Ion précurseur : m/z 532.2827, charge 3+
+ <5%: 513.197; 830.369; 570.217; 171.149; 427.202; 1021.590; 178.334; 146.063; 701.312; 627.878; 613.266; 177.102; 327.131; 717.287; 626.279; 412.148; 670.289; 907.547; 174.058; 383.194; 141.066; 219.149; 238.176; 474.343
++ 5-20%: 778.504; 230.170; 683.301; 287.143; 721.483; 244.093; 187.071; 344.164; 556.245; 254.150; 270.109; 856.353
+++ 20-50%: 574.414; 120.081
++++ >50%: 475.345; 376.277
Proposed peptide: [Acetyl]-MLGTEGGEGFVVK[TMT6plex] (very strong, 99%)
Modifications: acetylation on the N-terminus and a TMT 6/10/11-plex tag on K13; Formula: C68[13C]4H116N15[15N]O22S; Matched intensity: 82%; Protein: Heterogeneous nuclear ribonucleoprotein H (HNRNPH1, P31943); Measured neutral mass: 1593.826 Da; Order taken from the database: T4-E5
Peaks accounted for:
475.35	y2
376.28	y1
574.41	y3
120.08	F immonium
778.50	y5
230.17	tag ion
287.14	b2
721.48	y4
244.09	EGG internal
187.07	EG internal
344.16	b3
556.25	b5-18
856.35	b9-18
427.20	b4-18
1021.59	y8
146.06	a1
613.27	b6-18
670.29	b7-18
907.55	y6
174.06	b1
238.18	y2^2

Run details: Source species: Homo sapiens. The study tests whether reduced nicotinamide mononucleotide (NMNH) raises NAD+ and NADH more strongly than NMN and how it affects glycolysis, the TCA cycle and cell growth. Proteomics of human cultured cells treated with NMNH or control used TMT sixplex labelling, so each run holds a mix of conditions, apparently split into HPLC fractions. Sample conditions: material: cultured cells. Digestion: trypsin. Instrument used: Orbitrap Fusion Lumos. Fragmentation used: HCD.